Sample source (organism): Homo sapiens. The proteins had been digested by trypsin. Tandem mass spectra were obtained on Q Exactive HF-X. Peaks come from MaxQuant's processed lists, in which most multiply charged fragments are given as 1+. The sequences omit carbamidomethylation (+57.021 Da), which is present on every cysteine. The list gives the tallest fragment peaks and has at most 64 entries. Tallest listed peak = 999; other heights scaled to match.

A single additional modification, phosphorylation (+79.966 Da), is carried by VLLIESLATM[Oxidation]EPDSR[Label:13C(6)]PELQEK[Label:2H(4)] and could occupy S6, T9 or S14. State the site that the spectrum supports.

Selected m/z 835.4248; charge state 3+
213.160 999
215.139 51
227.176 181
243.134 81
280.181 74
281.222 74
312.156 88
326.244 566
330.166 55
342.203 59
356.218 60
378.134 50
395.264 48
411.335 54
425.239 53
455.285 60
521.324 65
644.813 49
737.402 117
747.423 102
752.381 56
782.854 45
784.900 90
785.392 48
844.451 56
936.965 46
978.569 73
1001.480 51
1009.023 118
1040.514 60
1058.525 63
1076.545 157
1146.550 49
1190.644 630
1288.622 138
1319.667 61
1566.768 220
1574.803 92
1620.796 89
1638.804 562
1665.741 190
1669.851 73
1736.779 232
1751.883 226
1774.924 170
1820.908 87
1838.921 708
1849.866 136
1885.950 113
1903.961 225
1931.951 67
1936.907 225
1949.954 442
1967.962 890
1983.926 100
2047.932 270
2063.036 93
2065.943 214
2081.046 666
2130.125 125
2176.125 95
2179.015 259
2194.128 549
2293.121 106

S14 is the site: VLLIESLATM[Oxidation]EPDS[Phospho]R[Label:13C(6)]PELQEK[Label:2H(4)]. The assignment to S14 agrees with y10^2 at 644.813, y8 at 1076.545 and y10 at 1288.622, while the assignment to T9 does not. ion(s): y8 at 1076.545, y13 at 1665.741 and y14 at 1736.779 | fits: S14 | does not fit: S6.

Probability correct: 0.99
Marked peaks: 213.16 [b2], 215.14 [internal IE-28], 227.18 [internal LL], 243.13 [internal IE], 280.18 [y2], 312.16 [internal IES-18], 326.24 [b3], 330.17 [internal IES], 356.22 [internal LIE], 378.13 [internal TM[Oxidation]E], 521.32 [y4], 644.81 [y10^2], 747.42 [y6], 782.85 [y12^2], 978.57 [y8-98], 1040.51 [b18-17^2], 1058.53 [y8-18], 1076.55 [y8], 1146.55 [y19^2], 1190.64 [y10-98], 1288.62 [y10], 1319.67 [y11-98], 1638.80 [y14-98], 1665.74 [y13], 1736.78 [y14], 1751.88 [y15-98], 1838.92 [y16-98], 1849.87 [y15], 1885.95 [b17-98], 1936.91 [y16], 1967.96 [y17-98], 1983.93 [b17], 2047.93 [y17-18], 2065.94 [y17], 2081.05 [y18-98], 2179.02 [y18], 2194.13 [y19-98]